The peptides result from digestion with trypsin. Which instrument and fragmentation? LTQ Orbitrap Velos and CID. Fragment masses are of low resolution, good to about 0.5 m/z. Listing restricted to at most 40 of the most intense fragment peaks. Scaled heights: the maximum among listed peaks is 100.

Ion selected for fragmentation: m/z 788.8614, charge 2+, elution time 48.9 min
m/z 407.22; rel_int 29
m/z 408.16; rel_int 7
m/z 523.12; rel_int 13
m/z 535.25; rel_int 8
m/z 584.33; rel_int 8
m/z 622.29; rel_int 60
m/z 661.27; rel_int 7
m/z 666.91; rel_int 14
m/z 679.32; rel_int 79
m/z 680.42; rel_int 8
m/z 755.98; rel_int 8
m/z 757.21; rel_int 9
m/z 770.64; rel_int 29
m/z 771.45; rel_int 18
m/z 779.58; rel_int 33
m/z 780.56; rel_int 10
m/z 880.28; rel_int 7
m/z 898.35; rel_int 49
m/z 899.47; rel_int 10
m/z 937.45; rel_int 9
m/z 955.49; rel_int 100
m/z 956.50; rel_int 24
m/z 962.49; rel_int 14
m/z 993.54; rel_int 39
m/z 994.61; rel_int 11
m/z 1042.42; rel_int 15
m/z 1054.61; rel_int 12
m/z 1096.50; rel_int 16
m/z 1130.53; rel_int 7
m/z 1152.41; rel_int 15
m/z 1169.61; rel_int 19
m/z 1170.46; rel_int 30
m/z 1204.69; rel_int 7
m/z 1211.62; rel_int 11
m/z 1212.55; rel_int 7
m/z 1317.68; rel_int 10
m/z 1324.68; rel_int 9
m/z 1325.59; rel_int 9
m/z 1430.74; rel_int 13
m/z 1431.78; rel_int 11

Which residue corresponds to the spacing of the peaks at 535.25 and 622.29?
The gap is 87.04, which matches serine (S), residue mass 87.03.

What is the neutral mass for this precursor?
(m/z − 1.00728) × 2 = 1575.708 Da.

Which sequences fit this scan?
DEYDVYLGSQPYK, probability 0.99

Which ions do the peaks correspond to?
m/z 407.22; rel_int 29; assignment y3
m/z 408.16; rel_int 7; assignment b3
m/z 523.12; rel_int 13; assignment b4
m/z 535.25; rel_int 8; assignment y4
m/z 584.33; rel_int 8; assignment ?
m/z 622.29; rel_int 60; assignment y5
m/z 661.27; rel_int 7; assignment y6-H2O
m/z 666.91; rel_int 14; assignment y11²⁺
m/z 679.32; rel_int 79; assignment y6
m/z 680.42; rel_int 8; assignment y6 13C
m/z 755.98; rel_int 8; assignment ?
m/z 757.21; rel_int 9; assignment ?
m/z 770.64; rel_int 29; assignment ?
m/z 771.45; rel_int 18; assignment ?
m/z 779.58; rel_int 33; assignment parent-H2O²⁺
m/z 780.56; rel_int 10; assignment ?
m/z 880.28; rel_int 7; assignment b7-H2O
m/z 898.35; rel_int 49; assignment b7
m/z 899.47; rel_int 10; assignment b7 13C
m/z 937.45; rel_int 9; assignment y8-H2O or b8-H2O
m/z 955.49; rel_int 100; assignment y8
m/z 956.50; rel_int 24; assignment y8 13C
m/z 962.49; rel_int 14; assignment ?
m/z 993.54; rel_int 39; assignment ?
m/z 994.61; rel_int 11; assignment ?
m/z 1042.42; rel_int 15; assignment b9
m/z 1054.61; rel_int 12; assignment y9
m/z 1096.50; rel_int 16; assignment ?
m/z 1130.53; rel_int 7; assignment ?
m/z 1152.41; rel_int 15; assignment b10-H2O
m/z 1169.61; rel_int 19; assignment y10
m/z 1170.46; rel_int 30; assignment b10
m/z 1204.69; rel_int 7; assignment ?
m/z 1211.62; rel_int 11; assignment ?
m/z 1212.55; rel_int 7; assignment ?
m/z 1317.68; rel_int 10; assignment ?
m/z 1324.68; rel_int 9; assignment ?
m/z 1325.59; rel_int 9; assignment ?
m/z 1430.74; rel_int 13; assignment b12
m/z 1431.78; rel_int 11; assignment b12 13C

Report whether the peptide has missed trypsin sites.
Zero missed sites.

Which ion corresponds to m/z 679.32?
The ion y6 gives the peak at m/z 679.32; it corresponds to the last 6 residues (GSQPYK), charge 1+.

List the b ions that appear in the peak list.
b3, b4, b7, b9, b10 and b12.